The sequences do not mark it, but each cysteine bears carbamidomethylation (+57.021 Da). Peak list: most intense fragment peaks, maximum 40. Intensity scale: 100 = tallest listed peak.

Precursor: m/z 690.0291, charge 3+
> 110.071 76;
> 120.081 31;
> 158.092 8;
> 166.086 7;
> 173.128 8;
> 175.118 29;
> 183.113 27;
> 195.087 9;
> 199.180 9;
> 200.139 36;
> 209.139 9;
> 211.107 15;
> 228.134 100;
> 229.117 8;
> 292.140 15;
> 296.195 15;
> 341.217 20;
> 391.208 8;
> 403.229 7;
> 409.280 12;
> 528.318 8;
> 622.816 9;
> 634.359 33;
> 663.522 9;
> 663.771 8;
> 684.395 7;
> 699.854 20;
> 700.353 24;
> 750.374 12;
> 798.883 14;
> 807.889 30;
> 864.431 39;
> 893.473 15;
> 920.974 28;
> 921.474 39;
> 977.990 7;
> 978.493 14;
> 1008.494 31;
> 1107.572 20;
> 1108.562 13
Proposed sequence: INLIDTPGHVDFTLEVER (tentative) or INIIDTPGHVDFTIEVER (tentative)
I/L variants: identical fragment masses.
Assignments, taking the likeliest candidate: imm(H) at 110.071 | imm(F) at 120.081 | y1-NH3 at 158.092 | y1 at 175.118 | int GH at 195.087 | a2 at 200.139 | b2-NH3 at 211.107 | b2 at 228.134 | int ID at 229.117 | int PGH at 292.140 | b3 at 341.217 | int PGHV at 391.208 | y3 at 403.229 | y10²⁺ at 622.816 | y12²⁺ at 699.854 | y12²⁺+i at 700.353 | y13²⁺ at 750.374 | y14-H2O²⁺ at 798.883 | y14²⁺ at 807.889 | y15²⁺ at 864.431 | y7 at 893.473 | y16²⁺ at 920.974 | y16²⁺+i at 921.474 | y17²⁺ at 977.990 | y17²⁺+i at 978.493 | y8 at 1008.494 | y9 at 1107.572

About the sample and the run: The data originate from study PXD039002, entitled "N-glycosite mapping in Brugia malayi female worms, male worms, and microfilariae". Organism: Brugia malayi. Recorded for this sample: material: whole worms; time: adult male; treatment: PNGase F deglycosylation in 18O water; extract: total tryptic peptides (no enrichment). The peptides result from digestion with trypsin. Acquisition was done on Q Exactive.